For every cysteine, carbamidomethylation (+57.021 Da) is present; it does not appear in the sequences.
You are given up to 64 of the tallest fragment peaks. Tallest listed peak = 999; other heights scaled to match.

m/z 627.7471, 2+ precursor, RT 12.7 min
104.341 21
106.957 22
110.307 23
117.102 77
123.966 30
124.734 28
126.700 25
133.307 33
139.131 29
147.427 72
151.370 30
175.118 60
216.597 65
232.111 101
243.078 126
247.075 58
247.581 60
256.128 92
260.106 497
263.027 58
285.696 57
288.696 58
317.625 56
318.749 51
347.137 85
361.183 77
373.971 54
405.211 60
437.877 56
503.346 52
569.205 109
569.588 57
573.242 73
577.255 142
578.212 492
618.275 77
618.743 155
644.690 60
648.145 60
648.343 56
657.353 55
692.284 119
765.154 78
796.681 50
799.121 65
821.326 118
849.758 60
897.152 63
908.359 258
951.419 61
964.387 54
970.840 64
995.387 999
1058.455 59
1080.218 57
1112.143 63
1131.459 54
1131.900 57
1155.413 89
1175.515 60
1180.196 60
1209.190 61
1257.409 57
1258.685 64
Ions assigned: 175.118 y1, 232.111 a2, 260.106 b2, 347.137 b3, 361.183 y3, 569.205 y10-H2O 2+, 577.255 y5, 578.212 y10 2+, 618.743 precursor-H2O 2+, 692.284 y6, 821.326 y7, 908.359 y8, 995.387 y9, 1155.413 y10
Best candidate: VCSSEDSEADR
Match confidence: almost certain
Mods: only the fixed ones | Chemical formula: C46H75N15O24S | Calculated monoisotopic mass: 1253.4830 Da | Matched intensity: 54% | Stretches of unproven order: S7-E8, A9-D10

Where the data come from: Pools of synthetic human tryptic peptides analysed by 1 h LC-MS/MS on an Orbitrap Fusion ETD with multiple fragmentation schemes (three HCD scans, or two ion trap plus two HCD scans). Sample conditions: run type: standard. Frag. method: HCD. The peptides are synthetic standards.